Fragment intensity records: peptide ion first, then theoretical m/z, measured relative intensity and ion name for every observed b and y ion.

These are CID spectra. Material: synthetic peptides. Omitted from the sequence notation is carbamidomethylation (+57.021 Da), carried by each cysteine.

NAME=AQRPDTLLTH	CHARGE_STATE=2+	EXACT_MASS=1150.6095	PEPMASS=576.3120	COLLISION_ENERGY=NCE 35
200.103 ... 1.3 (b2)
257.124 ... 37.5 (y2)
284.646 ... 0.1 (b5²⁺)
335.169 ... 0.4 (b6²⁺)
350.187 ... 0.1 (y6²⁺)
356.204 ... 12.7 (b3)
370.208 ... 12.7 (y3)
391.711 ... 3.1 (b7²⁺)
398.714 ... 0.3 (y7²⁺)
448.253 ... 5.2 (b8²⁺)
453.257 ... 0.8 (b4)
476.764 ... 4.0 (y8²⁺)
483.293 ... 4.1 (y4)
498.777 ... 12.6 (b9²⁺)
540.793 ... 2.8 (y9²⁺)
568.284 ... 42.4 (b5)
584.340 ... 13.4 (y5)
669.331 ... 6.4 (b6)
699.367 ... 0.6 (y6)
782.416 ... 28.2 (b7)
796.420 ... 13.0 (y7)
895.500 ... 100.0 (b8)
952.521 ... 18.7 (y8)
996.547 ... 99.7 (b9)
//

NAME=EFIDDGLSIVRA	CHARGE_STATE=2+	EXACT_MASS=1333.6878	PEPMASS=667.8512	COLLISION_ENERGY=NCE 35
246.156 ... 21.1 (y2)
277.118 ... 9.0 (b2)
345.224 ... 30.4 (y3)
358.227 ... 0.3 (y7²⁺)
390.202 ... 4.2 (b3)
458.309 ... 31.5 (y4)
473.254 ... 1.0 (y9²⁺)
505.229 ... 3.2 (b4)
529.796 ... 7.7 (y10²⁺)
545.341 ... 100.0 (y5)
603.330 ... 4.6 (y11²⁺)
620.256 ... 10.1 (b5)
623.327 ... 28.0 (b11²⁺)
658.425 ... 14.0 (y6)
677.278 ... 2.0 (b6)
715.446 ... 32.6 (y7)
790.362 ... 18.6 (b7)
830.473 ... 24.0 (y8)
877.394 ... 6.4 (b8)
945.500 ... 50.6 (y9)
990.478 ... 5.0 (b9)
1058.584 ... 22.7 (y10)
1089.546 ... 10.9 (b10)
1205.652 ... 0.1 (y11)
1245.647 ... 0.2 (b11)
//

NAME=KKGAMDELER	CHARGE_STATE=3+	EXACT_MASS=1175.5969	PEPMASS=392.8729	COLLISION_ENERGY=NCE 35
129.102 ... 12.9 (b2²⁺)
152.584 ... 0.5 (y2²⁺)
175.119 ... 27.4 (y1)
193.132 ... 0.6 (b4²⁺)
209.126 ... 10.5 (y3²⁺)
257.197 ... 1.6 (b2)
258.652 ... 4.5 (b5²⁺)
273.648 ... 4.7 (y4²⁺)
304.162 ... 64.0 (y2)
314.219 ... 2.7 (b3)
316.165 ... 71.6 (b6²⁺)
331.161 ... 14.4 (y5²⁺)
380.687 ... 23.8 (b7²⁺)
385.256 ... 11.7 (b4)
396.681 ... 1.5 (y6²⁺)
417.246 ... 100.0 (y3)
437.229 ... 12.7 (b8²⁺)
460.711 ... 2.7 (y8²⁺)
501.750 ... 16.0 (b9²⁺)
516.296 ... 21.6 (b5)
524.758 ... 44.1 (y9²⁺)
546.288 ... 49.7 (y4)
631.323 ... 5.1 (b6)
661.315 ... 29.1 (y5)
760.366 ... 2.6 (b7)
792.356 ... 0.4 (y6)
863.393 ... 0.1 (y7)
873.450 ... 0.5 (b8)
//

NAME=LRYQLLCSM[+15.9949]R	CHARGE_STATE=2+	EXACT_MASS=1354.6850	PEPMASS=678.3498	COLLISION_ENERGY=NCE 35
270.192 ... 31.8 (b2)
322.154 ... 6.1 (y2)
337.703 ... 1.5 (b5²⁺)
341.654 ... 2.7 (y5²⁺)
394.245 ... 0.7 (b6²⁺)
398.196 ... 2.7 (y6²⁺)
409.186 ... 14.2 (y3)
433.256 ... 17.7 (b3)
462.225 ... 3.1 (y7²⁺)
474.260 ... 7.0 (b7²⁺)
517.776 ... 4.5 (b8²⁺)
543.757 ... 8.1 (y8²⁺)
561.314 ... 31.2 (b4)
569.217 ... 50.0 (y4)
591.294 ... 10.5 (b9²⁺)
674.398 ... 3.4 (b5)
682.301 ... 6.4 (y5)
787.482 ... 100.0 (b6)
795.385 ... 35.1 (y6)
923.444 ... 22.4 (y7)
947.513 ... 55.1 (b7)
1034.545 ... 31.9 (b8)
1086.507 ... 85.3 (y8)
1181.581 ... 33.6 (b9)
//

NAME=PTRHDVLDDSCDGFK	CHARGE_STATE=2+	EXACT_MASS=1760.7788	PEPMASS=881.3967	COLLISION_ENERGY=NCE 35
294.181 ... 3.1 (y2)
351.203 ... 34.6 (y3)
355.209 ... 6.6 (b3)
410.227 ... 0.3 (b7²⁺)
466.230 ... 6.0 (y4)
467.741 ... 2.6 (b8²⁺)
472.177 ... 0.7 (y8²⁺)
492.268 ... 4.3 (b4)
525.254 ... 4.6 (b9²⁺)
528.719 ... 0.5 (y9²⁺)
568.770 ... 0.4 (b10²⁺)
578.253 ... 5.2 (y10²⁺)
607.295 ... 46.3 (b5)
626.260 ... 7.4 (y5)
648.786 ... 1.7 (b11²⁺)
704.296 ... 2.1 (y12²⁺)
706.299 ... 37.9 (b12²⁺)
706.363 ... 37.9 (b6)
713.292 ... 88.5 (y6)
734.810 ... 31.9 (b13²⁺)
782.346 ... 9.9 (y13²⁺)
808.344 ... 70.0 (b14²⁺)
819.447 ... 33.0 (b7)
828.319 ... 87.6 (y7)
832.870 ... 10.3 (y14²⁺)
934.474 ... 100.0 (b8)
943.346 ... 14.6 (y8)
1049.501 ... 97.0 (b9)
1056.430 ... 18.5 (y9)
1136.533 ... 3.8 (b10)
1155.499 ... 42.2 (y10)
1270.526 ... 9.1 (y11)
1296.564 ... 2.1 (b11)
1407.584 ... 14.3 (y12)
1411.591 ... 84.5 (b12)
1468.612 ... 7.5 (b13)
1563.686 ... 0.4 (y13)
1615.681 ... 6.1 (b14)
//

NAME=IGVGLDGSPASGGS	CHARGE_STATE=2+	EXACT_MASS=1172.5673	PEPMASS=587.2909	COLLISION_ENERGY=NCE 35
171.113 ... 0.5 (b2)
220.093 ... 4.2 (y3)
270.181 ... 5.4 (b3)
307.125 ... 17.8 (y4)
327.203 ... 11.7 (b4)
378.162 ... 2.1 (y5)
440.287 ... 37.0 (b5)
475.215 ... 100.0 (y6)
555.314 ... 28.7 (b6)
562.247 ... 11.7 (y7)
612.335 ... 9.5 (b7)
619.268 ... 13.0 (y8)
699.367 ... 86.5 (b8)
734.295 ... 41.4 (y9)
796.420 ... 2.3 (b9)
847.379 ... 5.5 (y10)
867.457 ... 42.9 (b10)
904.401 ... 11.4 (y11)
954.489 ... 38.2 (b11)
1003.469 ... 0.4 (y12)
1011.511 ... 16.2 (b12)
1060.491 ... 1.0 (y13)
1068.532 ... 12.9 (b13)
//

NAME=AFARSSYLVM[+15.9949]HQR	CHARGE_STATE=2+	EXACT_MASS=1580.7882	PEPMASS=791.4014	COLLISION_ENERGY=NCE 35
290.150 ... 11.6 (b3)
303.178 ... 43.8 (y2)
310.661 ... 15.4 (b6²⁺)
392.193 ... 25.3 (b7²⁺)
400.216 ... 39.6 (y6²⁺)
440.236 ... 68.6 (y3)
446.251 ... 84.9 (b4)
498.269 ... 51.2 (b9²⁺)
533.283 ... 100.0 (b5)
568.779 ... 39.2 (y9²⁺)
587.272 ... 72.8 (y4)
620.315 ... 57.9 (b6)
640.316 ... 21.0 (b11²⁺)
682.349 ... 75.6 (y11²⁺)
686.340 ... 54.2 (y5)
704.346 ... 54.3 (b12²⁺)
799.424 ... 23.1 (y6)
896.462 ... 38.1 (b8)
962.488 ... 60.2 (y7)
995.531 ... 97.1 (b9)
1049.520 ... 42.8 (y8)
1136.552 ... 86.8 (y9)
1142.566 ... 15.3 (b10)
1279.625 ... 62.5 (b11)
1363.690 ... 6.3 (y11)
1407.684 ... 87.9 (b12)
//

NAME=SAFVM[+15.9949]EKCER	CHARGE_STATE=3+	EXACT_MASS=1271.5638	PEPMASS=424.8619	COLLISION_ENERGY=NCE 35
159.076 ... 44.8 (b2)
175.119 ... 8.1 (y1)
232.600 ... 0.3 (y3²⁺)
296.647 ... 1.6 (y4²⁺)
304.162 ... 1.4 (y2)
306.145 ... 11.4 (b3)
361.169 ... 2.5 (y5²⁺)
434.686 ... 16.6 (y6²⁺)
464.192 ... 3.6 (y3)
484.220 ... 100.0 (y7²⁺)
549.733 ... 5.6 (b9²⁺)
552.249 ... 1.8 (b5)
592.287 ... 2.6 (y4)
593.273 ... 45.5 (y9²⁺)
681.291 ... 0.4 (b6)
721.330 ... 1.8 (y5)
809.386 ... 0.1 (b7)
868.365 ... 0.2 (y6)
967.434 ... 0.2 (y7)
//

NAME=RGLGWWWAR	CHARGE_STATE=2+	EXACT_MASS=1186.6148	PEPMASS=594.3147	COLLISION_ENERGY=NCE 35
175.119 ... 21.5 (y1)
214.130 ... 3.6 (b2)
246.156 ... 7.0 (y2)
285.661 ... 4.3 (b5²⁺)
327.214 ... 5.1 (b3)
378.701 ... 2.1 (b6²⁺)
384.235 ... 8.1 (b4)
402.701 ... 4.1 (y5²⁺)
431.211 ... 4.6 (y6²⁺)
432.235 ... 16.9 (y3)
471.740 ... 9.7 (b7²⁺)
487.753 ... 2.5 (y7²⁺)
507.259 ... 8.9 (b8²⁺)
516.264 ... 17.6 (y8²⁺)
570.315 ... 54.5 (b5)
618.315 ... 25.2 (y4)
756.394 ... 89.5 (b6)
804.394 ... 12.1 (y5)
861.415 ... 23.9 (y6)
942.473 ... 56.9 (b7)
974.500 ... 19.3 (y7)
1013.510 ... 100.0 (b8)
1031.521 ... 83.0 (y8)
//

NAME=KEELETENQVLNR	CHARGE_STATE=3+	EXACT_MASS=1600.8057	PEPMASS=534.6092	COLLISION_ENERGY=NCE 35
175.119 ... 1.7 (y1)
194.097 ... 0.1 (b3²⁺)
201.627 ... 0.4 (y3²⁺)
250.639 ... 0.1 (b4²⁺)
251.161 ... 3.1 (y4²⁺)
258.145 ... 0.5 (b2)
289.162 ... 15.8 (y2)
315.161 ... 3.6 (b5²⁺)
315.190 ... 3.6 (y5²⁺)
365.685 ... 1.4 (b6²⁺)
387.187 ... 2.5 (b3)
402.246 ... 100.0 (y3)
430.206 ... 3.8 (b7²⁺)
436.733 ... 1.9 (y7²⁺)
487.257 ... 27.9 (y8²⁺)
500.271 ... 6.5 (b4)
501.314 ... 49.3 (y4)
551.257 ... 36.3 (b9²⁺)
551.778 ... 41.1 (y9²⁺)
600.791 ... 50.8 (b10²⁺)
608.320 ... 1.9 (y10²⁺)
629.314 ... 28.7 (b5)
629.373 ... 28.7 (y5)
657.333 ... 15.8 (b11²⁺)
672.841 ... 0.9 (y11²⁺)
714.354 ... 7.4 (b12²⁺)
730.362 ... 5.6 (b6)
737.363 ... 1.0 (y12²⁺)
743.416 ... 8.7 (y6)
859.404 ... 13.5 (b7)
872.458 ... 0.8 (y7)
973.447 ... 3.6 (b8)
973.506 ... 3.6 (y8)
1101.506 ... 4.0 (b9)
1102.549 ... 2.3 (y9)
1200.574 ... 0.3 (b10)
1215.633 ... 0.1 (y10)
//

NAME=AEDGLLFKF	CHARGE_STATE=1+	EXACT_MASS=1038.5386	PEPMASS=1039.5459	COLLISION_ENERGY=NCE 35
294.181 ... 5.2 (y2)
316.114 ... 4.1 (b3)
373.135 ... 1.5 (b4)
441.250 ... 47.3 (y3)
486.219 ... 17.0 (b5)
554.334 ... 50.0 (y4)
599.304 ... 55.7 (b6)
667.418 ... 4.2 (y5)
724.439 ... 100.0 (y6)
746.372 ... 80.6 (b7)
839.466 ... 66.9 (y7)
874.467 ... 39.5 (b8)
968.509 ... 2.6 (y8)
//